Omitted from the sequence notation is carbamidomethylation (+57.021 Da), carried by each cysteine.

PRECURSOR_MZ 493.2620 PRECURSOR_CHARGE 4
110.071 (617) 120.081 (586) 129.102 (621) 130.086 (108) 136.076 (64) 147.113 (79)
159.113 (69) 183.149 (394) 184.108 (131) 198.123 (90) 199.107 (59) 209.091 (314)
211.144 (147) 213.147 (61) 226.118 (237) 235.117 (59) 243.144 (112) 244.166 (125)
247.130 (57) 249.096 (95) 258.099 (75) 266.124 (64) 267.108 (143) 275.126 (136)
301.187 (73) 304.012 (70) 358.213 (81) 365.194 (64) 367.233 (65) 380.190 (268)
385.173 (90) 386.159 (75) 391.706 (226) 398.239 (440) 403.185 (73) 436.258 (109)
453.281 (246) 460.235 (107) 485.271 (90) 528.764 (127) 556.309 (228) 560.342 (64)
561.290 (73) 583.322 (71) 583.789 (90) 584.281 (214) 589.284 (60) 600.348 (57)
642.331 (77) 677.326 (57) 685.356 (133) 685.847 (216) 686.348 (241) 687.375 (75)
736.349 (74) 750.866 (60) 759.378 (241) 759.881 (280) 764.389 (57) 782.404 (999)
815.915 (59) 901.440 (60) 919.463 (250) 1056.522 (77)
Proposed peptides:
#1 NKPIFSVQHHPEASPGPK (firm)
Elemental formula: C89H136N26O25
Mass error: +1.0 ppm
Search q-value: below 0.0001
Protein: Carbamoyl phosphate synthase small chain (carA, A0AAI8MKJ3)
Protein positions: 346-363
Precursor neutral mass: 1969.019 Da
Residues whose order the peaks leave open: N1-K2, V7-Q8
Ion assignments:
782.404  y8
129.102  y1-18
110.071  Imm-H
120.081  Imm-F
398.239  y4
183.149  internal-PI-28
759.881  y14^2 M+1
919.463  y9
453.281  b4
759.378  y14^2
686.348  y13^2 M+1
226.118  b2-17
556.309  y6
391.706  y8^2
685.847  y13^2
584.281  y11-17^2
211.144  internal-PI
275.126  internal-HH
685.356  y7
528.764  y10^2
244.166  y2
243.144  b2
436.258  b4-17
130.086  y1-17
460.235  y9^2
583.789  y11-18^2
385.173  internal-PEAS
485.271  y5
358.213  internal-PIF
147.113  y1
1056.522  y10
642.331  y12^2
687.375  b6
403.185  internal-QHH
301.187  y3
583.322  b5-17
365.194  internal-VQH
266.124  internal-QH
750.866  y14-17^2
815.915  y15^2
235.117  internal-HP
600.348  b5
764.389  y8-18
247.130  internal-HH-28
677.326  y13-17^2

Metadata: Organism: Helicobacter cinaedi CCUG 18818 = ATCC BAA-847. Recorded for this sample: strain: ATCC BAA-847. Cleavage enzyme: trypsin. Data were collected on Q Exactive HF.